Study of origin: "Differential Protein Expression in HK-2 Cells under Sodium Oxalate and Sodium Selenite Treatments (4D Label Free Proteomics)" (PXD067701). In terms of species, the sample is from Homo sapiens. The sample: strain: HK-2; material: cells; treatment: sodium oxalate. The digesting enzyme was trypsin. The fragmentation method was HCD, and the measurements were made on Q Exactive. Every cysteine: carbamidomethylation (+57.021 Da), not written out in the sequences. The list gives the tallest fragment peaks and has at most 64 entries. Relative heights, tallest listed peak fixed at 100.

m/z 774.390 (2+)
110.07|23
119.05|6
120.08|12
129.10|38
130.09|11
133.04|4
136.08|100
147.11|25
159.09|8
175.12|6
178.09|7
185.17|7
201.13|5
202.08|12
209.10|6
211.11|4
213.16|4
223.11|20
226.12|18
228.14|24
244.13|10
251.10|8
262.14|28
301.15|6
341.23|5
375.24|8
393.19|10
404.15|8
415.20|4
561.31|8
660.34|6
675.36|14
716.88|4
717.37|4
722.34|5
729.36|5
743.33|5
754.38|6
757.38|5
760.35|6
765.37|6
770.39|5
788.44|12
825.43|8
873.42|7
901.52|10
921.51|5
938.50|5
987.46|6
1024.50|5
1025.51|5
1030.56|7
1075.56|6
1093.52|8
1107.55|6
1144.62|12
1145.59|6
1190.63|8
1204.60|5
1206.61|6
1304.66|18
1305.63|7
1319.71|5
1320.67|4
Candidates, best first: {"DKCNEIINWLDK": "99%"}
Modified residues: only the fixed ones | Elemental formula: C67H106N18O22S | Share of listed intensity explained: 38% | Taxon: Homo sapiens | Residues whose order the peaks leave open: W9-L10
Fragment matches: 147.11 y1+ | 262.14 y2+ | 561.31 y4+ | 675.36 y5+ | 788.44 y6+ | 901.52 y7+ | 1030.56 y8+ | 1144.62 y9+ | 1304.66 y10+ | 716.88 y11++ | 244.13 b2+ | 873.42 b7+ | 987.46 b8+ | 129.10 y1-H2O+ | 130.09 y1-NH3+ | 226.12 b2-H2O+ | 765.37 precursor-H2O++ | 415.20 int(WLD) | 133.04 imm. C(cam) | 159.09 imm. W